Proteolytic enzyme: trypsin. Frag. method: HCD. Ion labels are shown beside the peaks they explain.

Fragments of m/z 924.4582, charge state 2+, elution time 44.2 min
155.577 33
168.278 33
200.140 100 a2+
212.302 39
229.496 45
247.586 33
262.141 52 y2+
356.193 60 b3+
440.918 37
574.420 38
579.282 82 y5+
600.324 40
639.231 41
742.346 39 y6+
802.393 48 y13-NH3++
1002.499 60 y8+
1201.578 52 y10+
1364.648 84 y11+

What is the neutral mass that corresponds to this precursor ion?
Subtract 1.00728 from the m/z and multiply the result by 2: 1846.902 Da.

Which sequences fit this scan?
1) NLQQYAQLFYSVMDK (prob. 99%)

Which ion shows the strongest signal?
m/z 200.140 is identified as a2+, representing the first 2 residues (NL), charge 1+, minus CO.

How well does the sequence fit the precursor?
Taking 924.4535 as the calculated m/z, the error equals +5.1 ppm.

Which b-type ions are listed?
b3.

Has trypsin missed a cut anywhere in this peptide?
No missed cleavages.